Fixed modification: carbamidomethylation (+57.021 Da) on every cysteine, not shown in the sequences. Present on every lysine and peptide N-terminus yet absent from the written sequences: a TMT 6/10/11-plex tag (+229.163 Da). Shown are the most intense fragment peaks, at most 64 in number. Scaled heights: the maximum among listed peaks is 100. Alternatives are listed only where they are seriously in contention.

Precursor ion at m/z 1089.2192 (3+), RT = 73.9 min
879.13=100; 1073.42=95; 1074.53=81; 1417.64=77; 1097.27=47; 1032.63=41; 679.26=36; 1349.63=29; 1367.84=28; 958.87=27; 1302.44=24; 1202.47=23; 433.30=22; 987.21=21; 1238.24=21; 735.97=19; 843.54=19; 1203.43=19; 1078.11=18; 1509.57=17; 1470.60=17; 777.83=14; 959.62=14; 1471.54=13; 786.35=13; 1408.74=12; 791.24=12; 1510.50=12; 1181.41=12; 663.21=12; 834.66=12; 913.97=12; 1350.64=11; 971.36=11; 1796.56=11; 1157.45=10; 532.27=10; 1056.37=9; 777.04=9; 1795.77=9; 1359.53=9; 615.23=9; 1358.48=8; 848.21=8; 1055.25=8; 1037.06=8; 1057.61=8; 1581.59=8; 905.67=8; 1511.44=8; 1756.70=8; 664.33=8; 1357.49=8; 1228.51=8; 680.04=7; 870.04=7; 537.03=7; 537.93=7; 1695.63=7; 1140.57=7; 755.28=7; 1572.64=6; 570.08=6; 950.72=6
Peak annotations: no assignments
Peptide call: no peptide assigned

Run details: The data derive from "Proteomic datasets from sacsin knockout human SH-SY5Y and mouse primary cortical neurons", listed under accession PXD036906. The sample derives from Mus musculus. The proteins were cleaved with trypsin. Precursors were fragmented using CID. Fragments were measured at unit resolution, so match them within 0.5 m/z.